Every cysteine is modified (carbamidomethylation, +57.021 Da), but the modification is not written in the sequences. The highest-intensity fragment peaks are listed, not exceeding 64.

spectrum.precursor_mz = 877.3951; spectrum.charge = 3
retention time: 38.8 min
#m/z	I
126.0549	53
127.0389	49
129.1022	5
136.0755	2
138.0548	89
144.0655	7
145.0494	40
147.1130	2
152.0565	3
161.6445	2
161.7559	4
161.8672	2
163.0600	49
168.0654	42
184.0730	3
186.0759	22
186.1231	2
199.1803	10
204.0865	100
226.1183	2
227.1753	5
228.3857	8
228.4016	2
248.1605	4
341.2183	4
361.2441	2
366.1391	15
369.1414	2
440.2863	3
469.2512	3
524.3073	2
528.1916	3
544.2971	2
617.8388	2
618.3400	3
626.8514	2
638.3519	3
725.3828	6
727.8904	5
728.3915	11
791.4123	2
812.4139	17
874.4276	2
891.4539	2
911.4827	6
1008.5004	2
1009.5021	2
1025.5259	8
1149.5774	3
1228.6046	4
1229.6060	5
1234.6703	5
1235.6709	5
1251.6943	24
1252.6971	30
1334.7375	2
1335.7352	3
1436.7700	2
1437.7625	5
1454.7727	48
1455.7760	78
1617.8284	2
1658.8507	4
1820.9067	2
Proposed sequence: LLN(HexNAc2Hex6)VSSNYLTK (prob. 0.90)
Error: +0.3 ppm; Share of listed intensity explained: 67%; Stretches of unproven order: none
Annotation: y1-H2O 129.1022; Imm-Y 136.0755; oxonium HexNAc fragment 138.0548; oxonium HexNAc fragment 144.0655; y1 147.1130; oxonium HexNAc-2H2O 168.0654; oxonium HexNAc-H2O 186.0759; a2 199.1803; oxonium HexNAc 204.0865; b2 227.1753; y2 248.1605; b3 341.2183; y3 361.2441; oxonium HexHexNAc 366.1391; b4 440.2863; y4 524.3073; oxonium Hex2HexNAc 528.1916; y5 638.3519; y6 725.3828; Y1++ 727.8904; b7 728.3915; y7 812.4139; b8-NH3 874.4276; b8 891.4539; y8 911.4827; y9-NH3 1008.5004; y9-NH3 isotope 1009.5021; y9 1025.5259; Y0 1251.6943; Y0 isotope 1252.6971; Y1 1454.7727; Y1 isotope 1455.7760

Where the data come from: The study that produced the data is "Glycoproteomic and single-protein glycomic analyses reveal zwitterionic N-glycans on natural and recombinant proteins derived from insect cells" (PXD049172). Organisms in this study: Spodoptera frugiperda and Trichoplusia ni. The sample: strain: Sf9; material: whole cell lysate; medium: IPL-41 medium without additives; time: 4 days; extract: tryptic glycopeptides, IP-HILIC enriched; fraction: IP-HILIC fraction 35. Cleaved with trypsin. MS used: Orbitrap Exploris 480.